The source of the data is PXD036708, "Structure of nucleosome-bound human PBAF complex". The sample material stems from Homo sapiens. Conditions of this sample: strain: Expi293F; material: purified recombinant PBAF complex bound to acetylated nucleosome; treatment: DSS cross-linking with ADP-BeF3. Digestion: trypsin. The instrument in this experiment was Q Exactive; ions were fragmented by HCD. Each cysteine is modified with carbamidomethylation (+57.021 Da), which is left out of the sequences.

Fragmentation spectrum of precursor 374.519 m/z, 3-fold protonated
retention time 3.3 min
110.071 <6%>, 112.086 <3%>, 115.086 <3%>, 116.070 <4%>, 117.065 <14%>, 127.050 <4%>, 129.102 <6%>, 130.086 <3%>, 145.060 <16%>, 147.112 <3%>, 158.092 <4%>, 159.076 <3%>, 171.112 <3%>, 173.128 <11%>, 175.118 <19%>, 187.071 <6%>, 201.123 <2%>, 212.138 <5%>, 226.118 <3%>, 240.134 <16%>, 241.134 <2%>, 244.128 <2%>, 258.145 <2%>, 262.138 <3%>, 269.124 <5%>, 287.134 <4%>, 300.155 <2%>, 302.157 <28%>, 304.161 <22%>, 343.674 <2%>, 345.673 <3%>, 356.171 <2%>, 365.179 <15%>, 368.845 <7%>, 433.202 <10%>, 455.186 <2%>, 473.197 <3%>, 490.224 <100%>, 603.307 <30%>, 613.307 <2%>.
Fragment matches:
ion	m/z
y_1-H2O	129.10
y_1-NH3	130.09
y_1	147.11
b_2-H2O	226.12
b_2	244.13
y_2	262.14
precursor-NH3^3	368.85
Proposed sequence: KDKDMLEDK (90%)
Theoretical neutral mass: 1120.5434 Da
Share of listed intensity explained: 7%
Backbone bonds with an ion: 3 of 8
Protein's organism: Homo sapiens
Observed mass: 1120.535 Da